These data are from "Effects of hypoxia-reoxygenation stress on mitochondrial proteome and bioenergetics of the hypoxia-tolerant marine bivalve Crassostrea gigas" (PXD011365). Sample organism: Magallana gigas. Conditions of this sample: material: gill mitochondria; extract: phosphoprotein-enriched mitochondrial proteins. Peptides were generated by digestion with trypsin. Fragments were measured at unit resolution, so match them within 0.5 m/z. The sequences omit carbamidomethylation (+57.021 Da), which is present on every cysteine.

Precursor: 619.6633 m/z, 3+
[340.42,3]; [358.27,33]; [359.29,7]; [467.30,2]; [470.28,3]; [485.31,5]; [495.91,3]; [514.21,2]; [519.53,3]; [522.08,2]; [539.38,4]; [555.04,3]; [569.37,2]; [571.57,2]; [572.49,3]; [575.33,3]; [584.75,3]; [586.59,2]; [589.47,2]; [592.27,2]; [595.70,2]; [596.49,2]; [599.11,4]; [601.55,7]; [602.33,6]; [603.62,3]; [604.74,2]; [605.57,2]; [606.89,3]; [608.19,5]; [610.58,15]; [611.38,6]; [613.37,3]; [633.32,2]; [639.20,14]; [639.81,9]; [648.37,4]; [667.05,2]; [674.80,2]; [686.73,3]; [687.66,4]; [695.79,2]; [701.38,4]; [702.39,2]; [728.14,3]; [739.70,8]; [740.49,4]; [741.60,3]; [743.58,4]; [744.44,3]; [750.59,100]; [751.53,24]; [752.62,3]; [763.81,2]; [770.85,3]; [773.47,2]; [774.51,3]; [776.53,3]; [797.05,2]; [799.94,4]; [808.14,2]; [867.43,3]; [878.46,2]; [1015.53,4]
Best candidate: AGDKLPAVDLFEKDPGGK (very likely, 90%)
Modified residues: none; Calculated monoisotopic mass: 1855.9680 Da; Mass error: +0.0 ppm; Share of listed intensity explained: 39%; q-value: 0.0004; Organism: Magallana gigas; Precursor neutral mass: 1855.968 Da; Residues whose order the peaks leave open: A1-L5, P6-D9, L10-D14, P15-K18
Interpreted peaks: 358.27 = y4, 359.29 = y4 M+1, 485.31 = b5, 750.59 = b14(2+), 867.43 = b9